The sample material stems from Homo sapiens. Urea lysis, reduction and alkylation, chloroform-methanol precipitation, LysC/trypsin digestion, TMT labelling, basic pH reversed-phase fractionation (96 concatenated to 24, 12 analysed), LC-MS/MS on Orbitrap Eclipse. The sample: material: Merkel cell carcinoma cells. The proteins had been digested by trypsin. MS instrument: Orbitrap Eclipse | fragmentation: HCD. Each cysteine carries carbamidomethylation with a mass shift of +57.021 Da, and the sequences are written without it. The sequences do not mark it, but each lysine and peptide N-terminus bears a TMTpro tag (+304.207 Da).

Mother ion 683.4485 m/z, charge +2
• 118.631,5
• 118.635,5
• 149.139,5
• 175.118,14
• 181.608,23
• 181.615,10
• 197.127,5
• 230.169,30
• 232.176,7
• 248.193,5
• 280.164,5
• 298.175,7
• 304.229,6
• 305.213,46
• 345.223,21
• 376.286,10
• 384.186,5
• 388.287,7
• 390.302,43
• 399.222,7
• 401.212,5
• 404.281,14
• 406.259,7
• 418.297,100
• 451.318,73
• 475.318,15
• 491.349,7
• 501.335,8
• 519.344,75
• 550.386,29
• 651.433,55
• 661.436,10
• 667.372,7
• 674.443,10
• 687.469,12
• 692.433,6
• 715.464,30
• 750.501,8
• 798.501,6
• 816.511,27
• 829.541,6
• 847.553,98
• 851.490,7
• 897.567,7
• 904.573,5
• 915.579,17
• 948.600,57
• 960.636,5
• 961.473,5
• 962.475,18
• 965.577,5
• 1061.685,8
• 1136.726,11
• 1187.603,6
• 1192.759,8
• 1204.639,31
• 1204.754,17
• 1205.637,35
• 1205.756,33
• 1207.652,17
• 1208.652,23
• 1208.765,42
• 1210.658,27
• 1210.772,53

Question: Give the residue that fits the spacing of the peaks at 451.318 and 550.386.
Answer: The step is 99.068; valine (V) has residue mass 99.068 and matches it.

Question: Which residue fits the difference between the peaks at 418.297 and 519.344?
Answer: It works out to 101.047, which fits threonine (T) (residue mass 101.048).

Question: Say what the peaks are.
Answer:
y1 +K 451.318
y2 +V 550.386
y3 +T 651.433
y4 +V 750.501
y5 +P 847.553
y6 +T 948.600
b1 +I 418.297
b2 +T 519.344
b4 +PV 715.464
b5 +T 816.511
b6 +V 915.579
y5-H2O 829.541
b2-H2O 501.335
b5-H2O 798.501
b6-H2O 897.567
a1 390.302
a2 491.349
a4 687.469
precursor-H2O^2 674.443
internal-PV 197.127
internal-TPV-H2O 280.164
internal-TPV 298.175
internal-TPVT 399.222
whole tag 305.213

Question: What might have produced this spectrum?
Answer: ITPVTVK
Est. probability: 99%

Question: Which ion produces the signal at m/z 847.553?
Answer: mz=847.553; ion=y5; description=the last 5 residues (PVTVK), charge 1+

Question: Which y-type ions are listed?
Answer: y1, y2, y3, y4, y5 and y6.

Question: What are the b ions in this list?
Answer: b1, b2, b4, b5 and b6.

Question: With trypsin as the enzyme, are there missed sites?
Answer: Zero missed sites.